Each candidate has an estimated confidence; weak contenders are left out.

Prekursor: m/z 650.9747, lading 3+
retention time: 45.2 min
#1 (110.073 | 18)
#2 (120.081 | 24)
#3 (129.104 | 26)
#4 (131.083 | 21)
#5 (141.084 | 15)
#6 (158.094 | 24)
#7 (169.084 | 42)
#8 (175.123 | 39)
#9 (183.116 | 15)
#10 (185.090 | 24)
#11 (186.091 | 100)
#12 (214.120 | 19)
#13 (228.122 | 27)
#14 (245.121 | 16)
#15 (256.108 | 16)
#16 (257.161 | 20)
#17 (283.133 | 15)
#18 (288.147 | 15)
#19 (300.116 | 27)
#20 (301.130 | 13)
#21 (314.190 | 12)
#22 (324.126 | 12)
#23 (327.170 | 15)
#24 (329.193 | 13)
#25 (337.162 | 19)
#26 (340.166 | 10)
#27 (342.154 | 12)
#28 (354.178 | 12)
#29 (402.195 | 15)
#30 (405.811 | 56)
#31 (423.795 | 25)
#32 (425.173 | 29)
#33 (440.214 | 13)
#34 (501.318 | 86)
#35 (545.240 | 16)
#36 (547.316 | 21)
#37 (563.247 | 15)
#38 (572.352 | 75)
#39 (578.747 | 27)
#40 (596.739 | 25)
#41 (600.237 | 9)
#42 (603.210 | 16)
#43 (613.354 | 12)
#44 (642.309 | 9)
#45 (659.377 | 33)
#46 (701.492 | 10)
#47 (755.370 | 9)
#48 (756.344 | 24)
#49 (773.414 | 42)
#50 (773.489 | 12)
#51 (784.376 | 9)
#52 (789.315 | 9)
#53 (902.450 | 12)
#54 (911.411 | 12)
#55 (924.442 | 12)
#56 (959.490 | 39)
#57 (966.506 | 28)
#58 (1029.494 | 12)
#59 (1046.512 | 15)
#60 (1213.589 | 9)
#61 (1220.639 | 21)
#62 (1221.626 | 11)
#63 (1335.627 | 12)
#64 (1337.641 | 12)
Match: ANVSFPDSSSGENSAGAVVR
Conf.: 0.90
Other candidates: none close
Modifications: none
Formula: C80H127N25O32
Calculated monoisotopic mass: 1949.9079 Da
Share of listed intensity explained: 30%
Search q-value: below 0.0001
Source protein: VWFA domain-containing protein (Cgl1446, Q8NQI8)
Protein positions: 358-377
Species: Corynebacterium glutamicum
Observed mass: 1949.902 Da
Residues the ladder does not order: A1-P6, D7-S9, G11-E12, G16-R20
Annotated peaks: y5 at 501.318, y6 at 572.352, y8 at 773.414, y10 at 959.490, y7 at 659.377, int. PDS at 300.116, F immonium at 120.081, a2 at 158.094, a3 at 257.161, y11 at 1046.512, b4-H2O at 354.178, y11-NH3 at 1029.494, y14 at 1335.627

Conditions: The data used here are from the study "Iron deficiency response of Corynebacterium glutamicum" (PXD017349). This sample is of Corynebacterium glutamicum ATCC 13032 origin. Sample conditions: strain: ATCC 13032; genotype: wild type; material: cells; medium: glucose minimal medium; time: late exponential phase; treatment: regular iron; dose: 36 µM iron. Proteins were proteolysed with trypsin. For these measurements the instrument was TripleTOF 6600.